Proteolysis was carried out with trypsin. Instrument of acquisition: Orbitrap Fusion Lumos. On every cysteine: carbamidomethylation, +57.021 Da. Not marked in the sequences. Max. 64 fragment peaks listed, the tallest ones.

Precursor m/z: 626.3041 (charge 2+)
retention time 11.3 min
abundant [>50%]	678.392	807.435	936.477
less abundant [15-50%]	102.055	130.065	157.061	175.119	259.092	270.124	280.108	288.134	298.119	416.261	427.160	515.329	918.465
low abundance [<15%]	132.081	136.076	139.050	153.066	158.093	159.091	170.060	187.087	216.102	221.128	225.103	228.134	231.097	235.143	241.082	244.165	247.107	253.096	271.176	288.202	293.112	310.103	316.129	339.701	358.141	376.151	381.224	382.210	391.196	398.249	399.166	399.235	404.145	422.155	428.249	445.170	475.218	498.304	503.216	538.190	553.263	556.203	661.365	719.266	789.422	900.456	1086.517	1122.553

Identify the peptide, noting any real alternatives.
#1 EWEEYVQIR [0.99]

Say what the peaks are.
102.055 -> a1; 136.076 -> imm. Y; 158.093 -> y1-17; 159.091 -> imm. W; 175.119 -> y1; 228.134 -> int VQ; 231.097 -> int EE-28; 241.082 -> int EE-18; 259.092 -> int EE; 271.176 -> y2-17; 288.134 -> a2; 288.202 -> y2; 293.112 -> int EY; 298.119 -> b2-18; 316.129 -> b2; 339.701 -> y5(2+); 391.196 -> int YVQ; 398.249 -> y3-18; 399.235 -> y3-17; 404.145 -> int EEY-18; 416.261 -> y3; 422.155 -> int EEY; 427.160 -> b3-18; 445.170 -> b3; 498.304 -> y4-17; 515.329 -> y4; 553.263 -> y8-17(2+); 556.203 -> b4-18; 661.365 -> y5-17; 678.392 -> y5; 719.266 -> b5-18; 789.422 -> y6-18; 807.435 -> y6; 918.465 -> y7-18; 936.477 -> y7; 1122.553 -> y8

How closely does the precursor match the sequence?
Compared with the calculated m/z (626.3039), the error amounts to +0.4 ppm.